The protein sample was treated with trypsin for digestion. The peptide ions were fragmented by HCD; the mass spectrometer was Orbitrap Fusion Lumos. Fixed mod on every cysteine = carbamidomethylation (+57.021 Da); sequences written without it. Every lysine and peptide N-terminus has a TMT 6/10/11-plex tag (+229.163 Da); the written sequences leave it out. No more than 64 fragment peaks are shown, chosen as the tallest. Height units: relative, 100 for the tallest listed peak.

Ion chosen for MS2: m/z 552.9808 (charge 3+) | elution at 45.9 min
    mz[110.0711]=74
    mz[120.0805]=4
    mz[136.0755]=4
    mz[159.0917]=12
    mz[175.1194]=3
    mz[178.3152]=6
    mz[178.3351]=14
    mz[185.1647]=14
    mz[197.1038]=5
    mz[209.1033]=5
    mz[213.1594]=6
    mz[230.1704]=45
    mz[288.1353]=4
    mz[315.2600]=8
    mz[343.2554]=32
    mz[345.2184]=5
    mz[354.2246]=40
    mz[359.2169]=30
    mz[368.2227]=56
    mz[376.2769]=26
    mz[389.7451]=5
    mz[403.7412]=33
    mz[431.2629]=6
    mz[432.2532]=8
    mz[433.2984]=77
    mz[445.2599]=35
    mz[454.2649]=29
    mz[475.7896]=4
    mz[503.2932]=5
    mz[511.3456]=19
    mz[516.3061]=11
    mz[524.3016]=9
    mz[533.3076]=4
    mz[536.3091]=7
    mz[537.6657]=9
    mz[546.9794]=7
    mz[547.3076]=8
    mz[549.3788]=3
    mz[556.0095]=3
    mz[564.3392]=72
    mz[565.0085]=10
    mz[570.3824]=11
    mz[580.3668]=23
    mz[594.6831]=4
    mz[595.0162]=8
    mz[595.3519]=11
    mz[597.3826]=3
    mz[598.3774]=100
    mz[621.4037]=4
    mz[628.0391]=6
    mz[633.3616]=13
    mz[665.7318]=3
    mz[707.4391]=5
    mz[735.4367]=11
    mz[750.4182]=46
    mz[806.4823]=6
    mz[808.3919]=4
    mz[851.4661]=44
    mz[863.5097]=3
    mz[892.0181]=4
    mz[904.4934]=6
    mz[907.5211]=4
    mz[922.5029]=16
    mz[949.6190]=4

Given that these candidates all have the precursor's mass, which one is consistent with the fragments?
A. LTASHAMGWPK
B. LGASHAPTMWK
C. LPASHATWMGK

C

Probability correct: 99%
Marked peaks: b4 (598.38), y2 (433.30), imm. H (110.07), y3 (564.34), b5^2 (368.22), y4 (750.42), intact tag (230.17), y5 (851.47), b7-18^2 (445.26), b6^2 (403.74), b1 (343.26), b5-18^2 (359.22), b7^2 (454.26), y1 (376.28), b4-18 (580.37), b3 (511.35), y6 (922.50), imm. W (159.09), b5 (735.44), a4 (570.38), b8^2 (547.31), a1 (315.26), precursor-18^3 (546.98), y6-18 (904.49), b6 (806.48), int. HA (209.10), a5 (707.44), int. TW (288.14), b7 (907.52)